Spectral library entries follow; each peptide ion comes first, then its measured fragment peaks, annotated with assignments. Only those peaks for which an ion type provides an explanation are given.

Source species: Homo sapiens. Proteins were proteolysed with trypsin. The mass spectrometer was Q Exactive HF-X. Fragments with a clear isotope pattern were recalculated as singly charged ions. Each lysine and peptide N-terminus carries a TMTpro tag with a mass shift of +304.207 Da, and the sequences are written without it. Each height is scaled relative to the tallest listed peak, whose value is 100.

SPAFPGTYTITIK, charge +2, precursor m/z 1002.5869
136.08 6 imm(Y)
169.10 11 internal PA
238.12 6 internal PGT-H2O
256.13 9 internal PGT
305.21 30 tag ion
316.17 6 internal PAF
364.25 21 a1
392.25 100 b1
419.19 7 internal PGTY
451.32 81 y1
520.24 7 internal PGTYT
532.34 18 a3
560.34 59 b3
564.40 24 y2
665.45 54 y3
679.41 48 a4
707.41 86 b4
778.54 18 y4
879.59 17 y5
962.53 7 b7
1042.65 9 y6
1125.59 7 b8
1200.71 7 y8
1226.64 9 b9
1279.76 7 y9-H2O
1297.77 51 y9
1612.93 14 y12
2004.18 29 prec
Match probability: 99%

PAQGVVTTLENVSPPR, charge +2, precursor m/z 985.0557
175.12 7 y1
255.15 12 y2-NH3
305.21 17 tag ion
352.20 20 y3-NH3
369.22 21 y3
445.31 9 a2
456.26 9 y4
473.30 17 b2
601.36 15 b3
658.38 13 b4
669.37 18 y6
729.46 6 a5
757.45 15 b5
856.52 12 b6
1012.54 8 y9
1113.59 16 y10
1212.66 21 y11
1311.73 7 y12
1368.75 30 y13
1496.81 15 y14
1567.85 9 y15
1969.10 100 prec
Match probability: 99%